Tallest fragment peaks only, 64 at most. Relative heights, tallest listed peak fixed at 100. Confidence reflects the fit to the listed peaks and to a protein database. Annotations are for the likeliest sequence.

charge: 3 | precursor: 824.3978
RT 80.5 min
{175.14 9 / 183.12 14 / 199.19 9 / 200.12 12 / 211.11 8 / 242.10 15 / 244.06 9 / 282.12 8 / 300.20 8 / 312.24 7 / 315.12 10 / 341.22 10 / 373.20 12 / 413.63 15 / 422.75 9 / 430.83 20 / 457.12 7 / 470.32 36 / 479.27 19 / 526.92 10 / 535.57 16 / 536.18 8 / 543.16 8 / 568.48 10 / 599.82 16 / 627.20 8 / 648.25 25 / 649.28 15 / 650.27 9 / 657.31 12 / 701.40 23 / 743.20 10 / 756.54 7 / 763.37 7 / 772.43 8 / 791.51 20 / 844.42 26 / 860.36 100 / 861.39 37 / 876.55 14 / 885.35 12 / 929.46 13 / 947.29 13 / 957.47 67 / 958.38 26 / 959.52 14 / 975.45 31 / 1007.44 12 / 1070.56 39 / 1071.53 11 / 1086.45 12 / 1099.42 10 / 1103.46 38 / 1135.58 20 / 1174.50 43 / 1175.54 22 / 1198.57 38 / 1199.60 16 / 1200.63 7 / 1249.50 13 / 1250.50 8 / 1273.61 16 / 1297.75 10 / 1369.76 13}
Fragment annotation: y1+ +R 175.14 | y3+ +VV 373.20 | y6+ +CGD 648.25 | y7+ +D 763.37 | y8+ +P 860.36 | y8++ 430.83 | y9+ +D 975.45 | y10+ +Q 1103.46 | y11+ +A 1174.50 | y12+ +V 1273.61 | y13++ +Q 701.40 | b6+ 743.20 | b7+ +T 844.42 | b7++ 422.75 | b8+ +L 957.47 | b8++ 479.27 | b9+ +L 1070.56 | b10+ +Q 1198.57 | b10++ 599.82 | b11+ +V 1297.75 | b20++ 1099.42 | y10-NH3+ 1086.45 | y4-H2O+ or b8-H2O++ 470.32 | y17++ or a8+ 929.46 | y8+ M+1 861.39 | b9+ M+1 1071.53 | y11+ M+1 1175.54 | b10+ M+1 1199.60
ID: NRDVEETLLQVAQDPDCGDVVR (very strong)
Mods: none; Formula: C101H167N31O39S; Error: -1.7 ppm; Intensity explained: 63%; Backbone bonds with an ion: 14 of 21; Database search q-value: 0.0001; Organism: Mus musculus; Measured neutral mass: 2470.172 Da

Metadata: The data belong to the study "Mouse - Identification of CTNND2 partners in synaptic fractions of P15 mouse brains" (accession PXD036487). Sampled organism(s): Mus musculus. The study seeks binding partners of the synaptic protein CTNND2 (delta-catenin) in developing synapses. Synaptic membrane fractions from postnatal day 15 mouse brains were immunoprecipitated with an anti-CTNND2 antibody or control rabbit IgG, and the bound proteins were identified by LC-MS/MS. Sample conditions: strain: Swiss; material: brain synaptic membrane fraction; time: postnatal day 15. Digestion was done with trypsin. Fragmentation was carried out by HCD, with Orbitrap Fusion as the instrument. The fragment scans are low resolution (about ±0.5 m/z).